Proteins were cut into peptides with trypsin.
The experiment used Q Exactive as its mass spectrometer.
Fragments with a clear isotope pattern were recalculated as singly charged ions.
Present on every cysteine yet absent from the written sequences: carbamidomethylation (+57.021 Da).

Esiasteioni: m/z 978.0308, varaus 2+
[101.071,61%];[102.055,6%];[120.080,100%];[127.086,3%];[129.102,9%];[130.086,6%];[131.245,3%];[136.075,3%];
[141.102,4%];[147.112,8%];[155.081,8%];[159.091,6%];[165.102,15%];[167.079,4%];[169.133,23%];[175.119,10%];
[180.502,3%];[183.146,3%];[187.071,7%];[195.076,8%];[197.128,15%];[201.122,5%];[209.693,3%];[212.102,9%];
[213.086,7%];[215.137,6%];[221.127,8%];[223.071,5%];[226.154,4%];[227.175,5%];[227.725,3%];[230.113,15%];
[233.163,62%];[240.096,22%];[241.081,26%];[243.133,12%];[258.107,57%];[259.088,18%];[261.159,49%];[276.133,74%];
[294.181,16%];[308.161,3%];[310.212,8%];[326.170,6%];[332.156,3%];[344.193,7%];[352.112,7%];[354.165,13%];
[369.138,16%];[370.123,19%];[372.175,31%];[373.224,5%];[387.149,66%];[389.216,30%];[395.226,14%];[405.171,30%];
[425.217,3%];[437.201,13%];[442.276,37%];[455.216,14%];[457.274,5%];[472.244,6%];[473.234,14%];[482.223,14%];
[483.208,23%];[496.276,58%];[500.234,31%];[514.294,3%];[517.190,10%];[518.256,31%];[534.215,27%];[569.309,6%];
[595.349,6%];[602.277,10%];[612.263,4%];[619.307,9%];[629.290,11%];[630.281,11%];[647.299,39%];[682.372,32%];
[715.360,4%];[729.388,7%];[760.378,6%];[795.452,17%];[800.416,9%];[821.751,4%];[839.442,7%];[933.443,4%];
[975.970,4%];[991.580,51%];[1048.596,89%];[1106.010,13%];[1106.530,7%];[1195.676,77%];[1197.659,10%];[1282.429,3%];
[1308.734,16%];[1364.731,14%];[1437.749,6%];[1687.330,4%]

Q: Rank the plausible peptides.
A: IFQEEIFGPVLSVTTFK, probability 0.99

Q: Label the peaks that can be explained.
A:
147.112  y1
294.181  y2
395.226  y3
496.276  y4
595.349  y5
682.372  y6
795.452  y7
991.580  y9
1048.596  y10
1195.676  y11
1308.734  y12
261.159  b2
389.216  b3
518.256  b4
647.299  b5
760.378  b6
129.102  y1-H2O
130.086  y1-NH3
839.442  y15-NH3 2+
629.290  b5-H2O
630.281  b5-NH3
233.163  a2
619.307  a5
127.086  int(GP-CO)
155.081  int(GP)
169.133  int(PV-CO)
197.128  int(PV)
201.122  int(LS)
215.137  int(EI-CO)
230.113  int(QE-CO)
240.096  int(QE-H2O)
243.133  int(EI)
258.107  int(QE)
276.133  int(FQ)
310.212  int(PVL)
354.165  int(EEI-H2O)
369.138  int(QEE-H2O)
372.175  int(EEI)
387.149  int(QEE)
500.234  int(QEEI)
534.215  int(FQEE)
101.071  imm(Q)
102.055  imm(E)
120.080  imm(F)

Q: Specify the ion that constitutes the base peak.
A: m/z 120.080 is assigned as imm(F), that is, the immonium ion of phenylalanine.